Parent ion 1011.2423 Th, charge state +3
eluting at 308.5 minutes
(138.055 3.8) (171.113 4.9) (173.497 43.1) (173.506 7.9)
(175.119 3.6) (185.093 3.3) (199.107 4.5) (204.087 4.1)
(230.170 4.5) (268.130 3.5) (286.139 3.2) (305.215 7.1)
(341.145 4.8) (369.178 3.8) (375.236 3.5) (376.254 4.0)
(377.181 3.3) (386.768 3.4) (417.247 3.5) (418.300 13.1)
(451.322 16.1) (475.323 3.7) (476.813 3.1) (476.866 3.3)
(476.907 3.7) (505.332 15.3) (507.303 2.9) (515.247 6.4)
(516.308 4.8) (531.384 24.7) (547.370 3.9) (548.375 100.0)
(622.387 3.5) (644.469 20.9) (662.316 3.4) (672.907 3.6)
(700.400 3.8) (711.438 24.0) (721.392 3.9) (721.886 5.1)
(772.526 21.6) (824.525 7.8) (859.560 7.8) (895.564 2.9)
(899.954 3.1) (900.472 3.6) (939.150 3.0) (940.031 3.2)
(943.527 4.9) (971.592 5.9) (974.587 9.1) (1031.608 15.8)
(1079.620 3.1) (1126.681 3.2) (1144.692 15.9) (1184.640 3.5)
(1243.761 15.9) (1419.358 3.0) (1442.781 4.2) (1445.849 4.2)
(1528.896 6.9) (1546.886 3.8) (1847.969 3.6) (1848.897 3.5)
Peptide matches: {"(+304.21)-LIIQSN(+0.98)GLVTTTPTSTQFLYPK(+304.21)": 0.99}
Mods: a TMTpro tag on the N-terminus, deamidation on N6 and a TMTpro tag on K22 | Mass error: -2.9 ppm | Cleavages seen: 15 of 21 | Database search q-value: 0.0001 | Source protein: Transcription factor JunD (Jund, P15066) | Position in protein: 106-127 | Species: Mus musculus
Interpreted peaks: 451.322 (y1); 548.375 (y2); 711.438 (y3); 824.525 (y4); 971.592 (y5); 418.300 (b1); 531.384 (b2); 644.469 (b3); 772.526 (b4); 859.560 (b5); 974.587 (b6); 1031.608 (b7); 1144.692 (b8); 1243.761 (b9); 1445.849 (b11); 1126.681 (b8-H2O); 1528.896 (b12-H2O); 171.113 (GL internal); 199.107 (TP internal); 286.139 (N(+0.98)GL internal); 377.181 (TQF internal); 515.247 (PTSTQ internal); 662.316 (PTSTQF internal); 305.215 (intact tag)

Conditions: Sample from Mus musculus. Proteins were proteolysed with trypsin. The spectra come from Orbitrap Fusion, and fragmentation was by HCD.